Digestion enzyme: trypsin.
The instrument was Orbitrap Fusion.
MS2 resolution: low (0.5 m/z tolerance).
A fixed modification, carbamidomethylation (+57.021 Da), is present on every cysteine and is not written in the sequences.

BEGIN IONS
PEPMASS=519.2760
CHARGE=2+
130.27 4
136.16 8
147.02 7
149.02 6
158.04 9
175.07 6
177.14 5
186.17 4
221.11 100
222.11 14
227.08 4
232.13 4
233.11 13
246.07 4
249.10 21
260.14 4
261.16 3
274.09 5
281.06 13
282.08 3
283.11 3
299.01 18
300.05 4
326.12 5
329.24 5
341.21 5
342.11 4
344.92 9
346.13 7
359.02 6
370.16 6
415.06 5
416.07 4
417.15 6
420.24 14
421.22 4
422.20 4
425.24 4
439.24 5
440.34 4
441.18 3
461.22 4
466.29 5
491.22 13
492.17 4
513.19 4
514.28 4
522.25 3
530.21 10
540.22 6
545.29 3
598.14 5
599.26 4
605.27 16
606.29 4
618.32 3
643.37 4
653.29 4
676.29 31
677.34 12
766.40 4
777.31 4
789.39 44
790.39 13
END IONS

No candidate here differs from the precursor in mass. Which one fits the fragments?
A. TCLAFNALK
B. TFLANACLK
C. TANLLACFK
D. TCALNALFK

Option: B; peptide: TFLANACLK. How many b and y ions match? 2 for A, 10 for B, 2 for C and 1 for D.

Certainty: 99%
Fragment ions:
147.02 → y1
221.11 → a2
249.10 → b2
260.14 → y2
420.24 → y3
421.22 → y3 M+1
491.22 → y4
492.17 → y4 M+1
530.21 → b5-NH3
605.27 → y5
606.29 → y5 M+1
618.32 → b6
676.29 → y6
677.34 → y6 M+1
789.39 → y7
790.39 → y7 M+1